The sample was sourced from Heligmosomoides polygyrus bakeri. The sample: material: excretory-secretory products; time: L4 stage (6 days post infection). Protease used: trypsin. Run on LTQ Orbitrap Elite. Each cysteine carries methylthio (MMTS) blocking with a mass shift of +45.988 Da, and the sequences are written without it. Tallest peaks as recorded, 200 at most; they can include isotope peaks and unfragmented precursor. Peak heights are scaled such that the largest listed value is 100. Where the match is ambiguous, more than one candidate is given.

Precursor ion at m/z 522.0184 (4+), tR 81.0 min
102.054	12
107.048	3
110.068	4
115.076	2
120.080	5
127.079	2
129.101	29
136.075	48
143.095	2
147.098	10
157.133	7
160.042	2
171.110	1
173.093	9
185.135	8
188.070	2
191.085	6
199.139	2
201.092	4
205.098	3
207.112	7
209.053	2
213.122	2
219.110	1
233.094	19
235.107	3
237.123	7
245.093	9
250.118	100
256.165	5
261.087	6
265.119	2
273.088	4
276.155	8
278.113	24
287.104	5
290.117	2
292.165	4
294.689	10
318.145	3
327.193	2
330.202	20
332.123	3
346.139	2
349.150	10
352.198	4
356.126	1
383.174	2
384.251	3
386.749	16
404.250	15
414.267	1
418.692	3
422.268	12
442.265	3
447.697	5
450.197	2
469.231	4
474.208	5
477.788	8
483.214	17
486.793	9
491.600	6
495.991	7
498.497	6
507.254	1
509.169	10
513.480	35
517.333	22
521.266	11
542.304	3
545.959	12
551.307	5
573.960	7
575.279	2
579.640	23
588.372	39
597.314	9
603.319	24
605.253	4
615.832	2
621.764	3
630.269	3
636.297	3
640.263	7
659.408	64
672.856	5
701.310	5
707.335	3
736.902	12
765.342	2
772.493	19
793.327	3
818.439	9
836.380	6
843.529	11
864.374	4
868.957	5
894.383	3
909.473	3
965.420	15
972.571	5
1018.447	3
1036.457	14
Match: NYATYKNEEEALAALKEK, probability 99%
Calculated mass: 2084.0426 Da; Share of listed intensity explained: 65%; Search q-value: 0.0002; From protein: Fatty-acid and retinol-binding protein 1 (HPBE_LOCUS23575, A0A183GLK6); Protein positions: 59-76
Ion assignments: a2 (250.118), y6 (659.408), imm Y (136.075), y5 (588.372), y1-H2O (129.101), y16^3+ (603.319), b2 (278.113), y15^3+ (579.640), y4 (517.333), y7 (772.493), y7^2+ (386.749), y3 (404.250), imm E (102.054), y13^2+ (736.902), y14^3+ (545.959), y8^2+ (422.268), y8 (843.529), b3 (349.150), y5^2+ (294.689), y9^2+ (486.793), AT internal (173.093), y14^2+ (818.439), y9-H2O^2+ (477.788), y2 (276.155), TY-CO internal (237.123), YA-CO internal (207.112), b2-NH3 (261.087), y13^3+ (491.600), y10^2+ (551.307), y15^2+ (868.957), y12^2+ (672.856), y9 (972.571), ALA internal (256.165), YK internal (292.165), ALKE internal (442.265), YA internal (235.107), y10-H2O^2+ (542.304), b3-NH3 (332.123), b10^2+ (621.764), y11^2+ (615.832), TY internal (265.119), b4 (450.197), TYKN internal (507.254)